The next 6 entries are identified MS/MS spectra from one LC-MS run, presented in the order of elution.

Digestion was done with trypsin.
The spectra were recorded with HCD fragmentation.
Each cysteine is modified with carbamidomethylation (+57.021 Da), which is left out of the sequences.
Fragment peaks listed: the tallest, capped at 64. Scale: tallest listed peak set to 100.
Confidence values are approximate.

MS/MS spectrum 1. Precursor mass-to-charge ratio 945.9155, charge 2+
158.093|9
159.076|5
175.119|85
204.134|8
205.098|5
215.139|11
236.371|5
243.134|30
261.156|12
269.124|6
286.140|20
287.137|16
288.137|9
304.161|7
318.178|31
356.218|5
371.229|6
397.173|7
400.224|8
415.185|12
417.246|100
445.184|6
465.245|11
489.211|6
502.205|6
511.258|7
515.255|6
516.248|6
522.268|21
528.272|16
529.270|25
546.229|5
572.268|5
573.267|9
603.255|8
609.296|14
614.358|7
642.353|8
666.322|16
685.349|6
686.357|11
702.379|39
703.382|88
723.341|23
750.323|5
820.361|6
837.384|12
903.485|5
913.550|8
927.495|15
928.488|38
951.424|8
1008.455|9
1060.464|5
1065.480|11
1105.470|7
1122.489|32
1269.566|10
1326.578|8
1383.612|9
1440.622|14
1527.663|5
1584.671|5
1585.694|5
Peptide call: TGFGSGGGFGGGNNGGSGFGGGK with an M+1 precursor (confidence 99%)
Modifications: none | Precursor neutral mass: 1889.816 Da (M+1 peak)
Peak labels: 204.13 [y2+], 261.16 [y3+], 318.18 [y4+], 465.25 [y5+], 522.27 [y6+], 609.30 [y7+], 666.32 [y8+], 723.34 [y9+], 837.38 [y10+], 951.42 [y11+], 1008.46 [y12+], 1065.48 [y13+], 1122.49 [y14+], 1269.57 [y15+], 1326.58 [y16+], 1383.61 [y17+], 1440.62 [y18+], 1527.66 [y19+], 1584.67 [y20+], 159.08 [b2+], 820.36 [y10-NH3+], 1105.47 [y14-NH3+], 288.14 [b3-H2O+], 489.21 [b6-H2O+], 546.23 [b7-H2O+], 603.26 [b8-H2O+], 750.32 [b9-H2O+]

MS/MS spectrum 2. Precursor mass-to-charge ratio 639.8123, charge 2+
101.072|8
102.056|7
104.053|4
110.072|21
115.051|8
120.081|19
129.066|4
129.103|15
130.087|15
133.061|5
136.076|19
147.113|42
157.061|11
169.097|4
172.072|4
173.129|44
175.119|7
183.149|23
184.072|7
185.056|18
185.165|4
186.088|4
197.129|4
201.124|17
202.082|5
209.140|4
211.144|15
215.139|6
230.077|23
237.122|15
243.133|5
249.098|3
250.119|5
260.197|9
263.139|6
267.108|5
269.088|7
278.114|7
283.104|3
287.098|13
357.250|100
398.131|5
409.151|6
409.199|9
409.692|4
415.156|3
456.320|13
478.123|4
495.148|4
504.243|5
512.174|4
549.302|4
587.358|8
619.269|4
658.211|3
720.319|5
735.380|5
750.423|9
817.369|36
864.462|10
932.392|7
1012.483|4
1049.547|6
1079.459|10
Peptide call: NN(+0.98)GQNYMVPIK (confidence 95%)
Modifications: deamidation on N2 | Precursor neutral mass: 1277.610 Da
Peak labels: 147.11 [y1+], 260.20 [y2+], 357.25 [y3+], 456.32 [y4+], 587.36 [y5+], 750.42 [y6+], 864.46 [y7+], 1049.55 [y9+], 230.08 [b2+], 287.10 [b3+], 415.16 [b4+], 129.10 [y1-H2O+], 130.09 [y1-NH3+], 269.09 [b3-H2O+], 398.13 [b4-NH3+], 512.17 [b5-NH3+], 202.08 [a2+], 183.15 [internal-PI-CO], 186.09 [internal-GQ], 197.13 [internal-VP], 211.14 [internal-PI], 250.12 [internal-NY-CO], 278.11 [internal-NY], 409.15 [internal-NYM], 101.07 [immonium Q], 104.05 [immonium M], 136.08 [immonium Y]

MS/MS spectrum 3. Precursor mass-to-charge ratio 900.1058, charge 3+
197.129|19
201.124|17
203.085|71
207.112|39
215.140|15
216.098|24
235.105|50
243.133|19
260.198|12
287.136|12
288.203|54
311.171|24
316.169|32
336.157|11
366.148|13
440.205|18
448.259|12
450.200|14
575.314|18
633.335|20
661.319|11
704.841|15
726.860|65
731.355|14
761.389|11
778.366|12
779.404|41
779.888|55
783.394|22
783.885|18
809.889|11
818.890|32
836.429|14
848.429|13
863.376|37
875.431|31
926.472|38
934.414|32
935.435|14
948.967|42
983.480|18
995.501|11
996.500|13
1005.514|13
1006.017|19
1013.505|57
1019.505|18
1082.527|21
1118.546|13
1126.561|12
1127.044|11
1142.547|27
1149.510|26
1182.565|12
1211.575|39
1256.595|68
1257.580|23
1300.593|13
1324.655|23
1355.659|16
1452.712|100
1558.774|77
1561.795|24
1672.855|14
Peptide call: MALENTAYMLPHIESFSQGQGMIK with an M+2 precursor (confidence 98%)
Modifications: none | Precursor neutral mass: 2697.296 Da (M+2 peak)
Peak labels: 260.20 [y2+], 448.26 [y4+], 633.34 [y6+], 761.39 [y7+], 848.43 [y8+], 995.50 [y9+], 1082.53 [y10+], 1211.58 [y11+], 1324.66 [y12+], 731.36 [y13++], 1558.77 [y14+], 779.89 [y14++], 836.43 [y15++], 983.48 [y17++], 1126.56 [y20++], 203.09 [b2+], 316.17 [b3+], 1182.57 [y21-NH3++], 287.14 [internal-NTA], 336.16 [internal-TAY], 366.15 [internal-AYM], 450.20 [internal-NTAY], 996.50 [y9+ 13C]

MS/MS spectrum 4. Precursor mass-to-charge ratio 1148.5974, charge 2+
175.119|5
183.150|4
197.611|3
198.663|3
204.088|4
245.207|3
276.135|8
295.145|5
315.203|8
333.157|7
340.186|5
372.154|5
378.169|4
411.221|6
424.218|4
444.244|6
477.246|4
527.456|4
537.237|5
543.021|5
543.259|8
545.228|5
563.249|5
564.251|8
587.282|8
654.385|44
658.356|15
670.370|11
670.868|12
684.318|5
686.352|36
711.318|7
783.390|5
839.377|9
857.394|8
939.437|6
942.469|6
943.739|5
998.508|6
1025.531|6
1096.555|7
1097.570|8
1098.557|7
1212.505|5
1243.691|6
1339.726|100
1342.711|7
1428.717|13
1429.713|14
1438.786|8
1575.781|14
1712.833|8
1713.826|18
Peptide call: FFTEGFQVPPGATYVPIEAPK with an M+1 precursor (confidence 90%)
Modifications: none | Precursor neutral mass: 2295.180 Da (M+1 peak)
Peak labels: 315.20 [y3+], 444.24 [y4+], 654.39 [y6+], 1339.73 [y13+], 670.37 [y13++], 1438.79 [y14+], 295.15 [b2+], 857.39 [b7+], 564.25 [b5-H2O+], 711.32 [b6-H2O+], 839.38 [b7-H2O+], 939.44 [b8-NH3+], 276.14 [internal-FQ], 333.16 [internal-GFQ], 340.19 [internal-PIE], 378.17 [internal-FTE], 424.22 [internal-PPGAT], 587.28 [internal-PPGATY], 670.87 [y13++ 13C]

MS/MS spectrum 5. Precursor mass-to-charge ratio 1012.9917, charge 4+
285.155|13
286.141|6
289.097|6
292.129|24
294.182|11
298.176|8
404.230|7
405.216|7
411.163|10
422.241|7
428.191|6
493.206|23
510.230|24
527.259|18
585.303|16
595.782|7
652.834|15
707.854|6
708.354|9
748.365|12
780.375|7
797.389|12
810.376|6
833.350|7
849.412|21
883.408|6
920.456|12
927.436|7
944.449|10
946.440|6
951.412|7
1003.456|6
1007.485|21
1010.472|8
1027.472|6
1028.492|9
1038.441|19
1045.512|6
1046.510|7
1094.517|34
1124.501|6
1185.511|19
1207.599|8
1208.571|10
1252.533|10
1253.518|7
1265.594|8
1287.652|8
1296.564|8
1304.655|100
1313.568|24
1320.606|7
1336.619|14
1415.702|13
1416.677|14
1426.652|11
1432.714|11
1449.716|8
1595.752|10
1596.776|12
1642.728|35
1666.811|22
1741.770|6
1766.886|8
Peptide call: GAANNVGGGVFTYGAIDTTNCGALVAYQPLSSATYYQFK with an M+2 precursor (confidence 95%)
Modifications: only the fixed ones | Precursor neutral mass: 4047.938 Da (M+2 peak)
Peak labels: 294.18 [y2+], 422.24 [y3+], 585.30 [y4+], 748.37 [y5+], 849.41 [y6+], 920.46 [y7+], 1007.49 [y8+], 1094.52 [y9+], 1207.60 [y10+], 1304.66 [y11+], 652.83 [y11++], 1432.71 [y12+], 1666.81 [y14+], 428.19 [b5+], 527.26 [b6+], 797.39 [b10+], 944.45 [b11+], 1045.51 [b12+], 1208.57 [b13+], 1265.59 [b14+], 1336.62 [b15+], 1449.72 [b16+], 404.23 [y3-H2O+], 405.22 [y3-NH3+], 1415.70 [y12-NH3+], 707.85 [y12-H2O++], 708.35 [y12-NH3++], 411.16 [b5-NH3+], 510.23 [b6-NH3+], 780.38 [b10-NH3+], 927.44 [b11-NH3+], 1028.49 [b12-NH3+], 289.10 [internal-CGA], 292.13 [internal-YQ], 298.18 [internal-PLS], 1046.51 [b12+ 13C]

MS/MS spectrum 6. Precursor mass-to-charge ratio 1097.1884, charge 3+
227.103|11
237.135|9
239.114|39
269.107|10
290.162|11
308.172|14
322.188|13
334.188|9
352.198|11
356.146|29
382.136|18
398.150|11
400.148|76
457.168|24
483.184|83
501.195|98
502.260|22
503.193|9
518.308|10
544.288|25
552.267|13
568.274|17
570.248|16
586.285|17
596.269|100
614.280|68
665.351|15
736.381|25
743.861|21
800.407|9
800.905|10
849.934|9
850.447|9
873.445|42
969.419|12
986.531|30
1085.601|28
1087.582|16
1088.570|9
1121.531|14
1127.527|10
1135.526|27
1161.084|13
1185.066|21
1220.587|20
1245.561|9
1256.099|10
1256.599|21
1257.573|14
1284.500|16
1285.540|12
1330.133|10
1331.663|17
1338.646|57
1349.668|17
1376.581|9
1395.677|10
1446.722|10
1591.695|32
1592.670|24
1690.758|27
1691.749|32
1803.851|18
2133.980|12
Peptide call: MMHTIPEEPVLAHIVSQMENESNQHVAAF (confidence 90%)
Modifications: none | Precursor neutral mass: 3288.543 Da
Peak labels: 544.29 [y5+], 1245.56 [y11+], 1376.58 [y12+], 1591.70 [y14+], 1690.76 [y15+], 1803.85 [y16+], 1161.08 [y21++], 1338.65 [y24++], 400.15 [b3+], 501.20 [b4+], 614.28 [b5+], 969.42 [b8+], 1349.67 [b12+], 743.86 [b13++], 800.41 [b14++], 849.93 [b15++], 1330.13 [y24-NH3++], 382.14 [b3-H2O+], 483.18 [b4-H2O+], 596.27 [b5-H2O+], 1331.66 [b12-H2O+], 1135.53 [b20-H2O++], 586.29 [a5+], 227.10 [internal-PE], 237.14 [internal-HV], 239.11 [internal-HT], 269.11 [internal-MH], 308.17 [internal-HVA], 322.19 [internal-LAH], 334.19 [internal-HTI-H2O], 352.20 [internal-HTI], 356.15 [internal-PEE], 503.19 [internal-QMEN], 518.31 [internal-PVLAH], 552.27 [internal-PEEPV], 665.35 [internal-PEEPVL], 800.91 [b14++ 13C], 1691.75 [y15+ 13C]